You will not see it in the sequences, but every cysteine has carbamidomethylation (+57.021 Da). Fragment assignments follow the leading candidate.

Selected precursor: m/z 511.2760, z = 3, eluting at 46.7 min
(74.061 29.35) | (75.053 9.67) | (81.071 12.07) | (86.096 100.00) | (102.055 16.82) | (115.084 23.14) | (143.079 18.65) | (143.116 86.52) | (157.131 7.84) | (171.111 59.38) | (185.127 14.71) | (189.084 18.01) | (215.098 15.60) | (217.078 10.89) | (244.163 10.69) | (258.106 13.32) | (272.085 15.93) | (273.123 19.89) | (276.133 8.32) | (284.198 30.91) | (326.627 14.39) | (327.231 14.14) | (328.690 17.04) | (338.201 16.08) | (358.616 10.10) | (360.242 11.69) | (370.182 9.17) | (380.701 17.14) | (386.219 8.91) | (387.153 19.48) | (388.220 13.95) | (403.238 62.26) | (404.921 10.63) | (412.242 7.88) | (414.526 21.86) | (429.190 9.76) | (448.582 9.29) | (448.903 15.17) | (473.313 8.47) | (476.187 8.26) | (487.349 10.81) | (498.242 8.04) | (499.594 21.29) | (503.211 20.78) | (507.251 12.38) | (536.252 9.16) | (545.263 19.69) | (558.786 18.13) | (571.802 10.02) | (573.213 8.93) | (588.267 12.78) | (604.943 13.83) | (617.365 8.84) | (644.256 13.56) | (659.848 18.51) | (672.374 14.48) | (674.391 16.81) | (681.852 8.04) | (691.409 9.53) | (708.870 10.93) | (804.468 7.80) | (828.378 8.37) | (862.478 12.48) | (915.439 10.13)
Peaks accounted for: [(403.24, "y3 +GK[Carbamyl]R"), (617.37, "y5 +TI"), (674.39, "y6 +G"), (388.22, "y7 2+ +T"), (862.48, "y8 +S"), (171.11, "b2 +GI"), (284.20, "b3 +L"), (915.44, "b10"), (386.22, "y3-NH3"), (328.69, "y6-H2O 2+"), (545.26, "y10-NH3 2+"), (143.12, "a2"), (258.11, "int. AAD"), (74.06, "Imm-T"), (86.10, "Imm-L/I"), (102.06, "Imm-E")]
Sequence: GILAADESTGTIGK[Carbamyl]R [very likely]
Elemental formula: C63H110N20O24
Calculated monoisotopic mass: 1530.8002 Da
Matched intensity: 45%
Bond coverage: 7 of 14
Neutral mass: 1530.806 Da

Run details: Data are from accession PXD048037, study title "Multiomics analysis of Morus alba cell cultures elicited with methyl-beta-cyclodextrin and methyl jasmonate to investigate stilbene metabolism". The sample is from Morus alba. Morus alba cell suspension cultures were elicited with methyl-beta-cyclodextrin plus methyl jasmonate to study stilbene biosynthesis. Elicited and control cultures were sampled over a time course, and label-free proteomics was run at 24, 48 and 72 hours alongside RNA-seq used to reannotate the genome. Sample conditions: material: suspension culture cells; extract: total protein, phenol extraction, tryptic digest. The sample was digested using trypsin. Acquisition details: instrument 6550 iFunnel Q-TOF LC/MS, fragmentation CID.